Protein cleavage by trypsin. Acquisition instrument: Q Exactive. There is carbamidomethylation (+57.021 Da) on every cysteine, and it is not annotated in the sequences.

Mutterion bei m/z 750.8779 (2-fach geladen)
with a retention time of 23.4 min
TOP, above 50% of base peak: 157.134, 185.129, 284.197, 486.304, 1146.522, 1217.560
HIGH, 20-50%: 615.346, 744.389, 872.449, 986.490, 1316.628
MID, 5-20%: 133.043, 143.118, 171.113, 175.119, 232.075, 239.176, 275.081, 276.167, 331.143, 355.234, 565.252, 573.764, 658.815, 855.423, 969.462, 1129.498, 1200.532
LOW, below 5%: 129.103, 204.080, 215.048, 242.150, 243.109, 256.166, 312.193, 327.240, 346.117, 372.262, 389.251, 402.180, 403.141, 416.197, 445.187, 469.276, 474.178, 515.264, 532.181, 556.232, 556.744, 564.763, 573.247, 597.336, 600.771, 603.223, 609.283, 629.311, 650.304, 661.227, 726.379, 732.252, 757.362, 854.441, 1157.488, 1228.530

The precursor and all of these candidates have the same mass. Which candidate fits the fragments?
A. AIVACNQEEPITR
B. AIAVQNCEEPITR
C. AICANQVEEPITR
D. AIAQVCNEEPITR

Result: A, AIVACNQEEPITR. b and y ions matched to peaks: 20 for A, 15 for B, 11 for C and 11 for D.

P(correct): 99%
What each peak is: y1 (175.119), y2 (276.167), y3 (389.251), y4 (486.304), y5 (615.346), y6 (744.389), y7 (872.449), y8 (986.490), y9 (1146.522), y9++ (573.764), y10 (1217.560), y10++ (609.283), y11 (1316.628), y11++ (658.815), b2 (185.129), b3 (284.197), b4 (355.234), b5 (515.264), b6 (629.311), b7 (757.362), y4-NH3 (469.276), y5-H2O (597.336), y6-H2O (726.379), y7-H2O (854.441), y7-NH3 (855.423), y8-NH3 (969.462), y9-NH3 (1129.498), y9-H2O++ (564.763), y9-NH3++ (565.252), y10-NH3 (1200.532), y10-NH3++ (600.771), y11-NH3++ (650.304), a2 (157.134), a4 (327.240), internal VA-CO (143.118), internal VA (171.113), internal AC-CO (204.080), internal AC (232.075), internal NQ (243.109), internal CN (275.081), internal PIT (312.193), internal VAC (331.143), internal ACN (346.117), internal CNQ (403.141), internal VACN (445.187), internal ACNQ (474.178), internal CNQE (532.181), imm(C(cam)) (133.043)